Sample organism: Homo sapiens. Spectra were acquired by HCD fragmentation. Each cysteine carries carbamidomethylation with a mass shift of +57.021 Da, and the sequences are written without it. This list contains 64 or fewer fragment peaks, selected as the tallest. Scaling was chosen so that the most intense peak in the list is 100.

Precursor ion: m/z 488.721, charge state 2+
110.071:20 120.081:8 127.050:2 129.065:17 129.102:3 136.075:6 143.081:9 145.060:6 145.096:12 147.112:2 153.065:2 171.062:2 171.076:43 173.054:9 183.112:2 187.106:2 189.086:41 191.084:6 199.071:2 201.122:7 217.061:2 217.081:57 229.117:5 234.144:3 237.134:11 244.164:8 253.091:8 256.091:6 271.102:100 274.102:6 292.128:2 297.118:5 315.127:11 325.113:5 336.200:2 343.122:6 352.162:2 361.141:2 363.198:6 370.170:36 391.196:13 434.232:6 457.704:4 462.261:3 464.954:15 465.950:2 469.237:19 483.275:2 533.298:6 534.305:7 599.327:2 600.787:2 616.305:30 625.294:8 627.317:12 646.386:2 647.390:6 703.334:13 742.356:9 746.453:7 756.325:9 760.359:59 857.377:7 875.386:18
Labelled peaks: y2 271.102; y3 370.170; y4 469.237; y5 616.305; y6 703.334; y7 760.359; y8 875.386; b2 217.081; b3 274.102; y2-H2O 253.091; y3-H2O 352.162; y8-H2O 857.377; b2-H2O 199.071; b3-H2O 256.091; b4-H2O 343.122; a2 189.086; internal-GS-H2O 127.050; internal-GS 145.060; internal-DG 173.054; internal-VH 237.134; internal-GSF 292.128; internal-VVH 336.200; internal-GSFV 391.196; imm. H 110.071; imm. F 120.081
Suggested sequence: TDGSFVVHD (confidence 0.99)
Modified residues: none; Monoisotopic mass: 975.4298 Da; Bond coverage: 7 of 8; Protein match: Endoplasmic reticulum membrane protein complex subunit 7 (EMC7, Q9NPA0); Protein positions: 80-88; Species: Homo sapiens